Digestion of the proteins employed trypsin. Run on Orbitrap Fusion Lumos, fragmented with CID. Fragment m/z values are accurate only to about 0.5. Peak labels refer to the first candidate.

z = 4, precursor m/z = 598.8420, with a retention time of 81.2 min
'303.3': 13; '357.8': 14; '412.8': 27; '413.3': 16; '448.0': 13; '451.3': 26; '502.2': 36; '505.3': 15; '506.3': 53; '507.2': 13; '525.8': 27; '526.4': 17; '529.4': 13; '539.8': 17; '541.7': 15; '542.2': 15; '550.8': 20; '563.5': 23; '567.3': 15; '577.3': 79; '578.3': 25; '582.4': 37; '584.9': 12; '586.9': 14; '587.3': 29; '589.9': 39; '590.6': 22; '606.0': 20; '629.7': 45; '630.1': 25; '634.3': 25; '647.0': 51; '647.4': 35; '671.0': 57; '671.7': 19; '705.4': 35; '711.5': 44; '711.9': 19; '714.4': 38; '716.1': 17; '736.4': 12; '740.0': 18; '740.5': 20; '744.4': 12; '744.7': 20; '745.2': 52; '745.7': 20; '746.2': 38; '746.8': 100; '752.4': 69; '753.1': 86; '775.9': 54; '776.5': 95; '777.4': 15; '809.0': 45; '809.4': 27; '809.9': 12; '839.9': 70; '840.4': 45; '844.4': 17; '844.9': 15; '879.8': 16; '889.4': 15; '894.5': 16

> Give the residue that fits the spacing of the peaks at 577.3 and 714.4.
They sit 137.1 apart, and that matches histidine (H) (residue mass 137.1).

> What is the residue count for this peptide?
The peptide has 15 residues.

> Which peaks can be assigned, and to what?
{"506.3": "y4", "577.3": "y5 +A", "714.4": "y6 +H", "550.8": "y9^2+ +EEQ", "525.8": "b4^2+", "582.4": "b5^2+ +L", "647.0": "b6^2+ +E", "711.5": "b7^2+ +E", "775.9": "b8^2+ +E", "839.9": "b9^2+ +Q", "507.2": "y4 M+1", "578.3": "y5 M+1"}

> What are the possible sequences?
[+304.2071]-AIEK[+304.2071]LEEEQHALFAR
Posterior probability: 0.99

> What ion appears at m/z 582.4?
Assignment for m/z 582.4: b5^2+, i.e. the first 5 residues (AIEKL), charge 2+.

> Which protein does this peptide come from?
Isoform 4 of Inhibitor of nuclear factor kappa-B kinase-interacting protein (IKBIP, Q70UQ0-4), residues 237 to 251.

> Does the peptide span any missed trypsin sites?
Yes, 1; the enzyme did not cut after K4.

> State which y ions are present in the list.
y4, y5, y6 and y9.